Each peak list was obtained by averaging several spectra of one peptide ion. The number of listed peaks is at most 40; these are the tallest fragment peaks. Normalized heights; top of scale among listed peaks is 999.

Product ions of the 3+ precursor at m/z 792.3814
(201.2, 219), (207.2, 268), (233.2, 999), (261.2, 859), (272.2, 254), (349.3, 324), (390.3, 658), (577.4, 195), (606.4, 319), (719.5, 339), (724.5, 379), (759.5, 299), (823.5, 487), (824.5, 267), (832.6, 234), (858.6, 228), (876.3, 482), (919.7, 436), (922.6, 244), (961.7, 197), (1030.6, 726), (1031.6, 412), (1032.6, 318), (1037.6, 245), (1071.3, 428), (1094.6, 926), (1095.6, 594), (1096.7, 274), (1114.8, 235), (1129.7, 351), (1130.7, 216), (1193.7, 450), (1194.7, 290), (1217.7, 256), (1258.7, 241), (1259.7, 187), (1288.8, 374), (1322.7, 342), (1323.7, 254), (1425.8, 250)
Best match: FSTSDSPEVHANAAEILC[+57.0215]AVTR (99%)
Modified residues: carbamidomethylation on C18
Elemental formula: C100H159N29O36S
Calculated monoisotopic mass: 2374.1223 Da
Backbone bonds with an ion: 11 of 21
Peak labels:
(201.2, 219) [none], (207.2, 268) [a2], (233.2, 999) [none], (261.2, 859) [none], (272.2, 254) [none], (349.3, 324) [none], (390.3, 658) [none], (577.4, 195) [none], (606.4, 319) [y5], (719.5, 339) [y6], (724.5, 379) [none], (759.5, 299) [none], (823.5, 487) [none], (824.5, 267) [none], (832.6, 234) [y7], (858.6, 228) [none], (876.3, 482) [y16++], (919.7, 436) [y17++], (922.6, 244) [a9], (961.7, 197) [y8], (1030.6, 726) [none], (1031.6, 412) [none], (1032.6, 318) [none], (1037.6, 245) [none], (1071.3, 428) [y20++], (1094.6, 926) [none], (1095.6, 594) [none], (1096.7, 274) [none], (1114.8, 235) [y21++], (1129.7, 351) [none], (1130.7, 216) [none], (1193.7, 450) [none], (1194.7, 290) [none], (1217.7, 256) [y11], (1258.7, 241) [none], (1259.7, 187) [none], (1288.8, 374) [y12], (1322.7, 342) [none], (1323.7, 254) [none], (1425.8, 250) [y13]

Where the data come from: Organism(s): Zea mays. Fragmentation used: HCD. Low-resolution MS/MS; allow 0.5 m/z on fragment masses.